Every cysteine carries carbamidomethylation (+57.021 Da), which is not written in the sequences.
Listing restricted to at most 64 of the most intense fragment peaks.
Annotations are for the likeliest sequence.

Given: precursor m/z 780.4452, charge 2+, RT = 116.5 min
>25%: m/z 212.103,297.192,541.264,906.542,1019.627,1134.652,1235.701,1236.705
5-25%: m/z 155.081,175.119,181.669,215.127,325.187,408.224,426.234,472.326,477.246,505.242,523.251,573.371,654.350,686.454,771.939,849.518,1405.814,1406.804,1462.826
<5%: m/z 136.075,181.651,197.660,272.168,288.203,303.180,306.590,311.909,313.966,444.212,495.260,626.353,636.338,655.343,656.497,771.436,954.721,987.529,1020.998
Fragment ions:
136.075 → imm. Y
155.081 → b2
175.119 → y1
212.103 → b3
288.203 → y2
297.192 → a4
325.187 → b4
408.224 → b5-H2O
426.234 → b5
472.326 → y4
523.251 → b6-H2O
541.264 → b6
573.371 → y5
626.353 → a7
636.338 → b7-H2O
654.350 → b7
686.454 → y6
771.436 → prec-H2O++
849.518 → y7
906.542 → y8
1019.627 → y9
1134.652 → y10
1235.701 → y11
1236.705 → y11 isotope
1405.814 → y13
1462.826 → y14
Matches:
  PGGLTDIGYLTALLR	confident
Mods: none
Calculated monoisotopic mass: 1558.8719 Da
Precursor mass error: +2.5 ppm
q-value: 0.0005
Organism: Mycobacterium tuberculosis
Precursor neutral mass: 1558.876 Da
Residues whose order the peaks leave open: A12-L13

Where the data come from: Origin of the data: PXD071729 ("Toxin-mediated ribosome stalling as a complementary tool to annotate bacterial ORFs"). This one is from Mycobacterium tuberculosis H37Rv. For digestion, trypsin was used. The mass spectrometer used for acquisition was Orbitrap Eclipse.